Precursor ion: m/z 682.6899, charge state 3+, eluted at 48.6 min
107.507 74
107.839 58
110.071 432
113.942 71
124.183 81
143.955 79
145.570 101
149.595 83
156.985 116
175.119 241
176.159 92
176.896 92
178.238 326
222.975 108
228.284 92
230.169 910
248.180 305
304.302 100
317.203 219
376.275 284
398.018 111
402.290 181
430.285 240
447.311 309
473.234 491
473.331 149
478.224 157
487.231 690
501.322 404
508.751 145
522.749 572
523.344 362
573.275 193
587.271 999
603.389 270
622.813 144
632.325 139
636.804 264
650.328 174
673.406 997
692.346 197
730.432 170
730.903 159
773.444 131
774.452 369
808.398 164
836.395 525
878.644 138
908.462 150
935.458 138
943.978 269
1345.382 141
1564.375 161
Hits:
1) (tmt)-FEAN(deam)GSHAEVTPEAK(tmt), probability 95%
Mods: a TMT 6/10/11-plex tag on the N-terminus, deamidation on N4 and a TMT 6/10/11-plex tag on K15
Chemical formula: C84[13C]8H142N20[15N]2O30
Explained intensity: 52%
Organism: Felis catus
Order not fixed by the main ion series: F1-N4, G5-S6, P12-E13
Fragment assignments:
376.275: y1
447.311: y2
673.406: y4
774.452: y5
692.346: b4
836.395: b6
487.231: b7^2+
522.749: b8^2+
587.271: b9^2+
636.804: b10^2+
430.285: y2-NH3
478.224: b7-H2O^2+
808.398: a6
110.071: imm. H
230.169: whole tag

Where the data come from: Sampled organism(s): Felis catus. The sample: material: kidney cortex. Protein cleavage by trypsin. The peptides were measured on Orbitrap Fusion Lumos.